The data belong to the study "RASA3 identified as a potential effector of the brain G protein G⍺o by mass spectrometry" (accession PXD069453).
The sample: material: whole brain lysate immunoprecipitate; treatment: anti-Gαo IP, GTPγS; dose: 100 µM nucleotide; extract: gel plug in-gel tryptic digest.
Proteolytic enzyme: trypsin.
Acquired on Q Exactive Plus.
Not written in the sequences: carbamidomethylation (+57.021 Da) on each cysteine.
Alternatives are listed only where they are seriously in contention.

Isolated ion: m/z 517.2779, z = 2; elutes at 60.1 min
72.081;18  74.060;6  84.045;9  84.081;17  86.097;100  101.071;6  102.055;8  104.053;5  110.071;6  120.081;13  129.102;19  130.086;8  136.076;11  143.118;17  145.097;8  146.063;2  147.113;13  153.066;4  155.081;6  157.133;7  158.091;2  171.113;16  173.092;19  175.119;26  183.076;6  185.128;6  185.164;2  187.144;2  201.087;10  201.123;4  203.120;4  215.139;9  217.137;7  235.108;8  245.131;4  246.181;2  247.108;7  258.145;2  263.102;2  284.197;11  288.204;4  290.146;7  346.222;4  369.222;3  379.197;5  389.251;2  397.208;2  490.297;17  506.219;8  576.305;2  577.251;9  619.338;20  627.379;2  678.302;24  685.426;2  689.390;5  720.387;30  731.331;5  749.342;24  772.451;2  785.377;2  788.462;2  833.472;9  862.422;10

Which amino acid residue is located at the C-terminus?
The residue is arginine (R).

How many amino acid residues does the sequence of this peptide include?
Residues: 9.

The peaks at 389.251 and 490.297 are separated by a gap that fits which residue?
The distance between the peaks is 101.046, which fits the residue mass of threonine (T), 101.048.

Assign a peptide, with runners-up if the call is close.
EALTETTLR
Estimated confidence: very high, 99%

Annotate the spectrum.
175.119 [y1 +R]; 288.204 [y2 +L]; 389.251 [y3 +T]; 490.297 [y4 +T]; 619.338 [y5 +E]; 720.387 [y6 +T]; 833.472 [y7 +L]; 201.087 [b2 +EA]; 158.091 [y1-NH3]; 183.076 [b2-H2O]; 397.208 [b4-H2O]; 102.055 [a1]; 173.092 [a2]; 157.133 [AL-CO internal]; 185.128 [AL internal]; 187.144 [LT-CO internal]; 215.139 [LT internal]; 74.060 [immonium T]; 84.045 [immonium E-H2O]; 86.097 [immonium L/I]

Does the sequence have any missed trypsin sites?
The peptide contains none.

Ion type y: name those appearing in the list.
y1, y2, y3, y4, y5, y6 and y7.

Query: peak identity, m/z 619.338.
m/z 619.338 is y5: the last 5 residues (ETTLR), charge 1+.

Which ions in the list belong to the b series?
b2.